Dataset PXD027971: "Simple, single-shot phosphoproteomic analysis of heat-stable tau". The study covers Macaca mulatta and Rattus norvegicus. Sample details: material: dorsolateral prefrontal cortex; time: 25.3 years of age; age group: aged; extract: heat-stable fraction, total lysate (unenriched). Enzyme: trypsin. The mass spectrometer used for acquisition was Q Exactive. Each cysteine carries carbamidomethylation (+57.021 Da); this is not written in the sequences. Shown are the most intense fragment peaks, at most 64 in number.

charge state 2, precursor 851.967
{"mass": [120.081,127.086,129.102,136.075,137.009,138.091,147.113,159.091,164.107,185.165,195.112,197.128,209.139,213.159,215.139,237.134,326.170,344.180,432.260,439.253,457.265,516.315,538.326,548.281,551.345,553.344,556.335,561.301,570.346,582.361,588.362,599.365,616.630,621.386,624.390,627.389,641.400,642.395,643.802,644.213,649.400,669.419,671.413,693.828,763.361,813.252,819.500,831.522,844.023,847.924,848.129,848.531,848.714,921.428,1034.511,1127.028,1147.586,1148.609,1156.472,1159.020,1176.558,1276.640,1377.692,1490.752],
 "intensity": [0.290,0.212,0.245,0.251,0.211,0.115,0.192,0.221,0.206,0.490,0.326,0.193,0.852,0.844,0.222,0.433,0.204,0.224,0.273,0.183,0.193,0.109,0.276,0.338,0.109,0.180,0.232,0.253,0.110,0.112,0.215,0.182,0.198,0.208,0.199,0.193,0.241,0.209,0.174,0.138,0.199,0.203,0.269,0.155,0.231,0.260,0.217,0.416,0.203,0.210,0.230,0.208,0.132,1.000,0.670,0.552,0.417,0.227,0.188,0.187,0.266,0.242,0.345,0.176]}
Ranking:
- VLLTELLASSDEWVK | 99%
Theoretical neutral mass: 1701.9189 Da | Backbone bonds with an ion: 10 of 14 | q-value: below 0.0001 | Neutral mass: 1701.919 Da
Annotated peaks:
147.113 → y1 +K
432.260 → y3 +WV
561.301 → y4 +E
763.361 → y6 +SD
921.428 → y8 +AS
1034.511 → y9 +L
1147.586 → y10 +L
1276.640 → y11 +E
1377.692 → y12 +T
1490.752 → y13 +L
213.159 → b2 +VL
556.335 → b5 +LTE
669.419 → b6 +L
129.102 → y1-H2O
538.326 → b5-H2O
185.165 → a2
326.170 → internal-LTE-H2O
344.180 → internal-LTE
457.265 → internal-LLTE
159.091 → W immonium